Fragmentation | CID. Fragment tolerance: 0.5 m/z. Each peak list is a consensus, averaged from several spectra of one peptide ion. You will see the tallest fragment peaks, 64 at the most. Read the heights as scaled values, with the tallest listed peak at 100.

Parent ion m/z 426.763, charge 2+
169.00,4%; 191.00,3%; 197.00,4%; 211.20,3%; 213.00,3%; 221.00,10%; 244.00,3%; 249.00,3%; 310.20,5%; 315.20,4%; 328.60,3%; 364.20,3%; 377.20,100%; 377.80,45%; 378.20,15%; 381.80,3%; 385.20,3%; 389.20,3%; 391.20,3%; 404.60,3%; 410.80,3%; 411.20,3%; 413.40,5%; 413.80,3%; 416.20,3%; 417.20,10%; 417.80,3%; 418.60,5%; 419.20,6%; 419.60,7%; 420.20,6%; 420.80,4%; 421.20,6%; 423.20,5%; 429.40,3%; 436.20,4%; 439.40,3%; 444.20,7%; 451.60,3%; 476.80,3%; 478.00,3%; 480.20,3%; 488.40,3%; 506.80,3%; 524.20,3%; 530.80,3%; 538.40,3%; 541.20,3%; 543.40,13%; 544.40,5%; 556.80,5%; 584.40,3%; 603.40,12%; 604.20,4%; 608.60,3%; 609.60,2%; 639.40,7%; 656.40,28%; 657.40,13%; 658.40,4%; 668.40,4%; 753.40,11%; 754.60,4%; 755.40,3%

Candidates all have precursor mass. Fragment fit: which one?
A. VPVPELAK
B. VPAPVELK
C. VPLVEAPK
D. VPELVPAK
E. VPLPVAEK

Answer: C (VPLVEAPK).

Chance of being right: 99%
Assigned peaks: {"310.20": "b3", "315.20": "y3", "377.20": "y7++", "444.20": "y4", "538.40": "b5", "543.40": "y5", "544.40": "y5 M+1", "639.40": "y6-NH3", "656.40": "y6", "657.40": "y6 M+1", "753.40": "y7", "754.60": "y7 M+1"}